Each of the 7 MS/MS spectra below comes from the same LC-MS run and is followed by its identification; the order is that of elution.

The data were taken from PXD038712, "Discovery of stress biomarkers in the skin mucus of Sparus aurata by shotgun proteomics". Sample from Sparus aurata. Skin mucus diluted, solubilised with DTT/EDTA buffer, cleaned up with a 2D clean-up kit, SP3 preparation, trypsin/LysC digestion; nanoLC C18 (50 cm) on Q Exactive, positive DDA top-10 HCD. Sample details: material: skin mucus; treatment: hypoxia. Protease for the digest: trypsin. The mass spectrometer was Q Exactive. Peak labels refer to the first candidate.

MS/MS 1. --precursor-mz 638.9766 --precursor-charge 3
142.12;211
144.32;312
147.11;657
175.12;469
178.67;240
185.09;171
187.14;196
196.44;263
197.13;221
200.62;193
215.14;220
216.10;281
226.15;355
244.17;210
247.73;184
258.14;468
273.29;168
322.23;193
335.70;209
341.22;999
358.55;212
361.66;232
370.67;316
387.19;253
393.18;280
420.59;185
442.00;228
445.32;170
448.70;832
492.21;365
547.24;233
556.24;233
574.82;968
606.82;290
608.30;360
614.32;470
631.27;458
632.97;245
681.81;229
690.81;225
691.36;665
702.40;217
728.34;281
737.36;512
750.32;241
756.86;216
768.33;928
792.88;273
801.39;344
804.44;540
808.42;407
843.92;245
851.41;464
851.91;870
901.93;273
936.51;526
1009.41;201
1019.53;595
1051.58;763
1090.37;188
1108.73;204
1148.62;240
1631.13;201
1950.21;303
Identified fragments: 768.33 b6, 448.70 b7^2, 691.36 y6, 147.11 y1, 1019.53 y9, 804.44 y7, 258.14 y2-H2O, 631.27 b5, 492.21 b8^2, 387.19 y3-NH3, 632.97 precursor-H2O^3, 750.32 b6-H2O, 547.24 b9-H2O^2, 556.24 b9^2, 690.81 b12-H2O^2
Peptide matches:
#1 ETRDEHQSQISSLQEK (strong)
Calculated mass: 1913.9079 Da

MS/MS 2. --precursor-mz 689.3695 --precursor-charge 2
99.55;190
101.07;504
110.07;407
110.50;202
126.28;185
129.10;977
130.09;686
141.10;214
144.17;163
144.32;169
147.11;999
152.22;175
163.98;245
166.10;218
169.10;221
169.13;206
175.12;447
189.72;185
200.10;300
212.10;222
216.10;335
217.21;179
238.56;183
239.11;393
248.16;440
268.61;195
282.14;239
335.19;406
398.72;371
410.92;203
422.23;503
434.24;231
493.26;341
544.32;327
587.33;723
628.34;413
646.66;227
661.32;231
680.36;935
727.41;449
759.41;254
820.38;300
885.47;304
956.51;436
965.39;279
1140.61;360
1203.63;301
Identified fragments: 147.11 y1, 129.10 y1-H2O, 680.36 precursor-H2O^2, 130.09 y1-NH3, 422.23 y4, 727.41 b7, 248.16 y2, 956.51 b10, 628.34 b6, 335.19 y3, 398.72 b8-H2O^2, 493.26 y5, 885.47 b9, 1203.63 y13-H2O, 434.24 b9-H2O^2
Peptide matches:
#1 RLAASEVSAASSTK (very strong)
Calculated mass: 1376.7260 Da

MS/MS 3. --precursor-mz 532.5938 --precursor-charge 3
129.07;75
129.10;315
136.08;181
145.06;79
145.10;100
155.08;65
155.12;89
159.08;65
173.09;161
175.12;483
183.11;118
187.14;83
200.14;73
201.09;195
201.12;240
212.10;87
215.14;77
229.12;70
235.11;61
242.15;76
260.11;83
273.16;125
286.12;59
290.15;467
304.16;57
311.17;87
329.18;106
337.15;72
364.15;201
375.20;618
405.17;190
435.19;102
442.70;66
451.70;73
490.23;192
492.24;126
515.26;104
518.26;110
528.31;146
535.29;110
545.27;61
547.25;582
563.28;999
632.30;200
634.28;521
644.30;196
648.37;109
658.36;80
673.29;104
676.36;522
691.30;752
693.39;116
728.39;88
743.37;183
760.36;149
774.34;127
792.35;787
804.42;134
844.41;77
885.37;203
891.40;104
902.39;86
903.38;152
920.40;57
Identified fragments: 563.28 b5, 792.35 y8, 691.30 y7, 375.20 y3, 547.25 y5, 676.36 b6, 634.28 y6, 175.12 y1, 364.15 int AEY, 201.09 int AE, 490.23 y4, 136.08 Y immonium, 173.09 int AE-CO, 903.38 y9-NH3, 804.42 b7, 774.34 y8-H2O, 492.24 b4, 183.11 b2-NH3, 535.29 a5, 648.37 a6, 329.18 b3, 673.29 y7-H2O, 435.19 int AEYA, 311.17 b3-H2O, 902.39 y9-H2O, 658.36 b6-H2O, 145.06 int GS, 242.15 int LQ, 200.14 b2, 451.70 y9-H2O^2, 337.15 y7-H2O^2, 159.08 int TG, 235.11 int YA, 545.27 b5-H2O, 304.16 y2, 920.40 y9
Peptide matches:
#1 KAEYALQTGSGDAER (very strong)
Calculated mass: 1594.7587 Da

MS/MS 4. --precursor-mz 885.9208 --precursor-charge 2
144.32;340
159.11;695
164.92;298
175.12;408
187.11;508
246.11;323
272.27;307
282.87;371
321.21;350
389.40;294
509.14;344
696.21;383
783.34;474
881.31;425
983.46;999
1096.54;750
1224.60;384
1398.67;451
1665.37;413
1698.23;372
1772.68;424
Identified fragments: 983.46 y8, 1096.54 y9, 159.11 a2, 187.11 b2, 783.34 y6, 1398.67 y12, 175.12 y1, 1224.60 y10
Peptide matches:
#1 SVADSSQLSLQYMADR (strong)
Calculated mass: 1769.8254 Da

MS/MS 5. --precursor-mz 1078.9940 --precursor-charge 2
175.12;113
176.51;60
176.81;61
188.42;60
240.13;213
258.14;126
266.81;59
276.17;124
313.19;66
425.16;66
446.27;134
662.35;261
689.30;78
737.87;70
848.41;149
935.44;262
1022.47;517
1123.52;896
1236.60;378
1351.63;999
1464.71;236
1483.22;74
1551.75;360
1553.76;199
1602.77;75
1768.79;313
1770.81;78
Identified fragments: 1351.63 y13, 1123.52 y11, 1022.47 y10, 1236.60 y12, 1551.75 y15, 1768.79 y17, 935.44 y9, 662.35 y6, 1464.71 y14, 240.13 b3-H2O, 848.41 y8, 446.27 y4, 258.14 b3, 276.17 y2, 175.12 y1
Peptide matches:
#1 GSLMGC[+57.0215]SIDITSSADSEAVTR (very strong)
Calculated mass: 2155.9725 Da

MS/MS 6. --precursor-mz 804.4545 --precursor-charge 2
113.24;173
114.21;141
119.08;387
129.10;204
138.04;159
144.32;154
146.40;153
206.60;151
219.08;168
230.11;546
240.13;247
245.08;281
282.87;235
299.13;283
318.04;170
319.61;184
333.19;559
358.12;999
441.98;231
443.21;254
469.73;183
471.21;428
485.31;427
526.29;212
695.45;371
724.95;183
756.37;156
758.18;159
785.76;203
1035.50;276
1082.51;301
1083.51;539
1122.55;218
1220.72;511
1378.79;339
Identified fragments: 230.11 b2, 1220.72 y11, 485.31 y4, 695.45 y6, 1378.79 y13, 299.13 b3-H2O, 526.29 int PVELS, 129.10 y1-H2O
Peptide matches:
#1 TQSAPVELSPLPQLK (strong)
Calculated mass: 1606.8930 Da

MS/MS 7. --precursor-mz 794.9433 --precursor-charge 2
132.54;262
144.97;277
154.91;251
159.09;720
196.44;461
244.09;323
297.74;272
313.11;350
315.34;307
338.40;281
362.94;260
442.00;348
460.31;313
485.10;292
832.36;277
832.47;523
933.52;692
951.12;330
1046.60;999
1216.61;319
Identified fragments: 1046.60 y10, 933.52 y9, 832.47 y8, 1216.61 b12, 460.31 y4
Peptide matches:
#1 VDQSILTGESVSIIK (strong)
Calculated mass: 1587.8720 Da